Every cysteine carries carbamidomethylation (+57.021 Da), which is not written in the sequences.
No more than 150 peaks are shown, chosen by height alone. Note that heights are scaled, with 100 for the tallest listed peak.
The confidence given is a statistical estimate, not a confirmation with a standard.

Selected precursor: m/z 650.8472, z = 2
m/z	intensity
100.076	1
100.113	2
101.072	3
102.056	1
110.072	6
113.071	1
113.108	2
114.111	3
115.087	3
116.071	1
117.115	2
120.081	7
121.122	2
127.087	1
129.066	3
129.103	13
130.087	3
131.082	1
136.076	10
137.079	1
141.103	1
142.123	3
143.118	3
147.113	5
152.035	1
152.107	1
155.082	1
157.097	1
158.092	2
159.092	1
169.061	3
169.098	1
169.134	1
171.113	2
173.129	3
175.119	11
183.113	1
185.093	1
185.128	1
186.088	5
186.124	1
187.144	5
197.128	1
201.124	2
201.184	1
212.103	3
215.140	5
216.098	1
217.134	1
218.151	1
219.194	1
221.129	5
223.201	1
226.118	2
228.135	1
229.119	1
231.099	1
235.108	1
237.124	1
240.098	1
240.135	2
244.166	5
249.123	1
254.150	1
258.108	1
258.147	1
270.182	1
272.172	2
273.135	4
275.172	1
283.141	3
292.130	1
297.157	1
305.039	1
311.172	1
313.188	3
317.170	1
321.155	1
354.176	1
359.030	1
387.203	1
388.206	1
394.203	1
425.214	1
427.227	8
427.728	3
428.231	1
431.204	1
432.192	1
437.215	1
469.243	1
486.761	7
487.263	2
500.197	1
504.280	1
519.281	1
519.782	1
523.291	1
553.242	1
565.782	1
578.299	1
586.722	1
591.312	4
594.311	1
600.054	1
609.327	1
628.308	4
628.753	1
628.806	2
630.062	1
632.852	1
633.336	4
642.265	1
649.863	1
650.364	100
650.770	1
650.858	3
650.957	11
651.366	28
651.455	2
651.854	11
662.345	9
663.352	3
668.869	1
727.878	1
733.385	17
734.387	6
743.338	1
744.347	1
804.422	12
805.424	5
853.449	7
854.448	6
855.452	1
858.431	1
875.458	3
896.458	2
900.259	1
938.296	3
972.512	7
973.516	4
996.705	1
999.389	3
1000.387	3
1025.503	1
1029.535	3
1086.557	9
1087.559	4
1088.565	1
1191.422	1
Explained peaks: 175.12 y(1)+ +R, 504.28 y(4)+ +SLE, 591.31 y(5)+ +S, 662.35 y(6)+ +A, 733.39 y(7)+ +A, 804.42 y(8)+ +A, 875.46 y(9)+ +A, 972.51 y(10)+ +P, 486.76 y(10)++, 1029.54 y(11)+ +G, 1086.56 y(12)+ +G, 594.31 y(13)++ +T, 215.14 b(2)+ +LT, 158.09 y(1)-NH3+, 394.20 y(8)-NH3++, 858.43 y(9)-NH3+, 197.13 b(2)-H2O+, 254.15 b(3)-H2O+, 311.17 b(4)-H2O+, 187.14 a(2)+, 244.17 a(3)+, 212.10 internal GGP, 216.10 internal TGG, 226.12 internal GPA, 240.14 internal PAA, 283.14 internal GGPA, 297.16 internal GPAA, 469.24 internal PAAAAS, 102.06 immonium E, 487.26 y(10)++ M+1, 663.35 y(6)+ M+1, 734.39 y(7)+ M+1, 805.42 y(8)+ M+1, 973.52 y(10)+ M+1, 1087.56 y(12)+ M+1, 1088.57 y(12)+ M+2
Candidate: LTGGPAAAASSLER [almost certain]
PTMs: none; Elemental formula: C54H93N17O20; Theoretical neutral mass: 1299.6783 Da; Bond coverage: 11 of 13; Order not shown by the fragments: S11-E13

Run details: The sample under study is from Homo sapiens. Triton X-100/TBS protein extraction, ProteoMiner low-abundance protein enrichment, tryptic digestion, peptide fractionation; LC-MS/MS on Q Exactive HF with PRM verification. Conditions of this sample: material: kidney tissue; method: LC-MS/MS, Q Exactive HF. MS/MS fragmentation: HCD.